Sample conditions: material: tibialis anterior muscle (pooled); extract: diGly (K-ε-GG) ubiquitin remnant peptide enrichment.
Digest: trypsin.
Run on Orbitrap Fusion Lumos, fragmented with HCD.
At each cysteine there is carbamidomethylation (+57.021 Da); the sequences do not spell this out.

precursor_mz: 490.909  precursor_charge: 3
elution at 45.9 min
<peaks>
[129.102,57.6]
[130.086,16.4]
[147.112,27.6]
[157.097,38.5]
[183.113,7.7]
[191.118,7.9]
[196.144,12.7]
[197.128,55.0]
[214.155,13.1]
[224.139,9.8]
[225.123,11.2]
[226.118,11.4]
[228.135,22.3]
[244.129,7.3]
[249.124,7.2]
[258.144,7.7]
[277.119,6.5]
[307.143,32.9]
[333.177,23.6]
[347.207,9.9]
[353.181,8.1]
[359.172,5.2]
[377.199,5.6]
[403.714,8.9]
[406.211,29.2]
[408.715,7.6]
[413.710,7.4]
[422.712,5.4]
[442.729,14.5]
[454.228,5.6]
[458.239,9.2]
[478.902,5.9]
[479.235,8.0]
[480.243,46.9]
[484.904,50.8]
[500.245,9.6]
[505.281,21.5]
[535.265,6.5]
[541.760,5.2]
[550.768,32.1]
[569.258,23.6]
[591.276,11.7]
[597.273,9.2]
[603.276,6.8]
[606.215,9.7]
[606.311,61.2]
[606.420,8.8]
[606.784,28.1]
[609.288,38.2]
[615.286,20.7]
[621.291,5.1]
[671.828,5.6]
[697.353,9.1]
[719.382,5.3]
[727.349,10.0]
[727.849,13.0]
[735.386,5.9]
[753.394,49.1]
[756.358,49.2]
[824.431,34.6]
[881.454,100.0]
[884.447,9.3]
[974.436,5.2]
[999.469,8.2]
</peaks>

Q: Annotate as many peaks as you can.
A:
129.102,y(1)-H2O
130.086,y(1)-NH3
147.112,y(1)
214.155,a(2)
224.139,b(2)-H2O
225.123,b(2)-NH3
244.129,internal DK
249.124,internal FE-CO
258.144,y(2)-H2O
277.119,internal FE
333.177,y(3)
353.181,b(3)-H2O
422.712,b(7)-H2O++
442.729,y(7)++
454.228,b(4)-H2O
480.243,y(4)
484.904,precursor-H2O+++
500.245,y(8)++
541.760,y(9)-H2O++
550.768,y(9)++
569.258,b(5)-H2O
591.276,y(5)-H2O
606.784,y(10)-NH3++
609.288,y(5)
615.286,y(10)++
671.828,y(11)++
697.353,b(6)-H2O
756.358,y(6)
884.447,y(7)
974.436,b(8)-NH3
999.469,y(8)

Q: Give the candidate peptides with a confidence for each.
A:
1) QLETDKFEFGEK: 0.99

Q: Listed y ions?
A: y1, y3, y4, y5, y6, y7, y8, y9, y10 and y11.